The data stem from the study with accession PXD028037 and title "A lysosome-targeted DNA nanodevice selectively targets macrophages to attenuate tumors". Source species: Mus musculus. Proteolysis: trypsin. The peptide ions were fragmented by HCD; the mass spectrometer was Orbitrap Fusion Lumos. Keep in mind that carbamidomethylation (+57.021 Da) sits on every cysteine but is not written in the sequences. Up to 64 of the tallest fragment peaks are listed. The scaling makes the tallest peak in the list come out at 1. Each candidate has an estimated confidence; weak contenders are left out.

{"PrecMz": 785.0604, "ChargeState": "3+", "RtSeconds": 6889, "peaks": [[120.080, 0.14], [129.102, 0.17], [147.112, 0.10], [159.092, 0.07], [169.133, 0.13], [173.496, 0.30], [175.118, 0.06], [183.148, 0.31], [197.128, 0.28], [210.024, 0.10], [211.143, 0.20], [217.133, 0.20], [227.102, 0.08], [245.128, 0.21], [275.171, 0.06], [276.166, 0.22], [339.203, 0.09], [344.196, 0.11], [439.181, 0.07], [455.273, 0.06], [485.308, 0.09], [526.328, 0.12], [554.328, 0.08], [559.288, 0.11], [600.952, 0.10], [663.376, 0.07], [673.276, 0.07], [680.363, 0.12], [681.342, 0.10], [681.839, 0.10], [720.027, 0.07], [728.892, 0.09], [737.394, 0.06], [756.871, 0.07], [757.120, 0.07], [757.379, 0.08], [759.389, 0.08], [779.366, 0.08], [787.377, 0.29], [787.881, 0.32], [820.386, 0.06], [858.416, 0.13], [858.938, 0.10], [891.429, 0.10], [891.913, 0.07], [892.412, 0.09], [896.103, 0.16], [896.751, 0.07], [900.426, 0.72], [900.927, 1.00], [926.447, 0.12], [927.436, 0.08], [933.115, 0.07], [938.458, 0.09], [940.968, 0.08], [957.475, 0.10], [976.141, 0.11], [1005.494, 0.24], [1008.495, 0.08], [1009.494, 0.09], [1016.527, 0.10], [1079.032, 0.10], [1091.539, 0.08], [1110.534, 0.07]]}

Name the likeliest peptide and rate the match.
VPFPIPEPDGCKSGINCPIQK (prob. 0.99)

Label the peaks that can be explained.
y1 +K 147.112, y2 +Q 275.171, y4 +PI 485.308, y6 +NC 759.389, y9 +SGI 1016.527, y12++ +GCK 681.342, y14++ +PD 787.377, y16++ +PE 900.426, y18++ +PI 1005.494, y19++ +F 1079.032, b2 +VP 197.128, b3 +F 344.196, b5 +PI 554.328, y1-H2O 129.102, y16-H2O++ 891.429, y16-NH3++ 891.913, a2 169.133, PIQ internal 339.203, PEPD internal 439.181, Imm-F 120.080, y12++ isotope 681.839, y14++ isotope 787.881, y16-NH3++ isotope 892.412, y16++ isotope 900.927

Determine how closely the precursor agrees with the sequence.
Against the calculated m/z of 785.0608, the error is -0.5 ppm.

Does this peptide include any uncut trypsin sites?
The enzyme failed to cut after K12, giving a count of 1.

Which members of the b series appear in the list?
b2, b3 and b5.

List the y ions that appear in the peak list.
y1, y2, y4, y6, y9, y12, y14, y16, y18 and y19.